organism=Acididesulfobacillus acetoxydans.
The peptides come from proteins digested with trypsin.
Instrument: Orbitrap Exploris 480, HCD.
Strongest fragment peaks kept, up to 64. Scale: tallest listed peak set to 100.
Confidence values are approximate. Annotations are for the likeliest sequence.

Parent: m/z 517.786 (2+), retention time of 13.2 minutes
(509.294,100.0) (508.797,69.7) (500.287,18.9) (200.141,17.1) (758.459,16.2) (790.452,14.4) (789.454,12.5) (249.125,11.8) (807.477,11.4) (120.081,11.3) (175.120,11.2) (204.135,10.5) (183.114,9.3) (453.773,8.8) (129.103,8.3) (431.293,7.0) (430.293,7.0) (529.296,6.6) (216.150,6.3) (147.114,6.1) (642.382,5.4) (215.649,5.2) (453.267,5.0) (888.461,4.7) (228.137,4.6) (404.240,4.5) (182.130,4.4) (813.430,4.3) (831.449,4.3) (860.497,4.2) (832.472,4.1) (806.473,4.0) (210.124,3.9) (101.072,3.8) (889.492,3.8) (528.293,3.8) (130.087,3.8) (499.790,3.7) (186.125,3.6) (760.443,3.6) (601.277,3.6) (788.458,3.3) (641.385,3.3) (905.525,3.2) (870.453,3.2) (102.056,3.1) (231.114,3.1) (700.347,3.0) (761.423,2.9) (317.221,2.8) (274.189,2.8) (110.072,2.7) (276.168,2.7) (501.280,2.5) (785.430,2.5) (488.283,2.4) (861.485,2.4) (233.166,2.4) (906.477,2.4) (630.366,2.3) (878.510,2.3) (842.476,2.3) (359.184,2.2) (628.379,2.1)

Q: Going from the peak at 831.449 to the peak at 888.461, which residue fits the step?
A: Difference 57.012, in line with glycine (G) (residue mass 57.021).

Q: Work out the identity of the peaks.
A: [(102.056, "a1"), (120.081, "imm F"), (129.103, "y1-H2O"), (130.087, "y1-NH3"), (147.114, "y1"), (186.125, "y2-H2O"), (204.135, "y2"), (249.125, "a2"), (317.221, "y3"), (453.267, "y8²⁺"), (601.277, "b5-H2O"), (700.347, "b6-H2O"), (758.459, "y7"), (813.430, "b7-H2O"), (831.449, "b7"), (870.453, "b8-H2O"), (888.461, "b8"), (905.525, "y8")]

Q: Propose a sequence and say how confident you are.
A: EFGERVLGK
Probability: 0.99

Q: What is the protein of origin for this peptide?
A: 3-hydroxyacyl-CoA dehydrogenase, NAD binding domain protein (DEACI_1576, A0A8S0WYR0), residues 187 to 195.

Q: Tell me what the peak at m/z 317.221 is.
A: The ion y3 accounts for m/z 317.221: the last 3 residues (LGK), charge 1+.

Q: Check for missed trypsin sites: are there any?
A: Cleavage did not occur after R5; the total is 1.